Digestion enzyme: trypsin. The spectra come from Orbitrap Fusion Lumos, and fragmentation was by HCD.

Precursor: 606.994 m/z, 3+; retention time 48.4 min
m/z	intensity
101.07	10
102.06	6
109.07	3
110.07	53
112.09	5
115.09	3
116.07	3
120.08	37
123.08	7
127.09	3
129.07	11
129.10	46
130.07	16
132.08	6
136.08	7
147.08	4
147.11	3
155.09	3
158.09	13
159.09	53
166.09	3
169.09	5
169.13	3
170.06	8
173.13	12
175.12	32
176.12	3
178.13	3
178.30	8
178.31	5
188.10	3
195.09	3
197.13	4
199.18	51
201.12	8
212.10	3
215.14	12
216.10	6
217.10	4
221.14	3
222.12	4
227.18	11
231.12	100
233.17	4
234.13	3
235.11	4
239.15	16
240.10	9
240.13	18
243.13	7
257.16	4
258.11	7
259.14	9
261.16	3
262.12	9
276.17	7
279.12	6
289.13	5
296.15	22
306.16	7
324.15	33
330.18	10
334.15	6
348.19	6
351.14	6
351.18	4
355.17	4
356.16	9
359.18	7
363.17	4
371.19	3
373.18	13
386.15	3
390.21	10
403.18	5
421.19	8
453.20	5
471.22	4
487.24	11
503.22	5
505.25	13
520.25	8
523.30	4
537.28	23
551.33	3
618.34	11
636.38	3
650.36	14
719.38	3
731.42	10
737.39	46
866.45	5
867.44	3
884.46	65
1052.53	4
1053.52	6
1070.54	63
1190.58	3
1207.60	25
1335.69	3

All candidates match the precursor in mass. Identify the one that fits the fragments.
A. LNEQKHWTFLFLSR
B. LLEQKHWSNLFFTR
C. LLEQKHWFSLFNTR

(C)

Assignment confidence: 99%
Ion assignments:
m/z 175.12: y1
m/z 276.17: y2
m/z 390.21: y3
m/z 537.28: y4
m/z 650.36: y5
m/z 737.39: y6
m/z 884.46: y7
m/z 1070.54: y8
m/z 1207.60: y9
m/z 1335.69: y10
m/z 227.18: b2
m/z 158.09: y1-NH3
m/z 259.14: y2-NH3
m/z 373.18: y3-NH3
m/z 520.25: y4-NH3
m/z 719.38: y6-H2O
m/z 866.45: y7-H2O
m/z 867.44: y7-NH3
m/z 1052.53: y8-H2O
m/z 1053.52: y8-NH3
m/z 1190.58: y9-NH3
m/z 731.42: b6-H2O
m/z 199.18: a2
m/z 173.13: SL-CO internal
m/z 188.10: NT-CO internal
m/z 201.12: SL internal
m/z 215.14: LE-CO internal
m/z 216.10: NT internal
m/z 217.10: FS-H2O internal
m/z 233.17: LF-CO internal
m/z 235.11: FS internal
m/z 240.10: EQ-H2O internal
m/z 243.13: LE internal
m/z 257.16: QK internal
m/z 258.11: EQ internal
m/z 261.16: LF internal
m/z 262.12: FN internal
m/z 296.15: HW-CO internal
m/z 306.16: WF-CO internal
m/z 324.15: HW internal
m/z 330.18: FSL-H2O internal
m/z 334.15: WF internal
m/z 348.19: FSL internal
m/z 363.17: FNT internal
m/z 371.19: LEQ internal
m/z 403.18: WFS-H2O internal
m/z 421.19: WFS internal
m/z 471.22: HWF internal
m/z 101.07: immonium Q
m/z 102.06: immonium E
m/z 110.07: immonium H
m/z 112.09: immonium R-NH3
m/z 120.08: immonium F
m/z 159.09: immonium W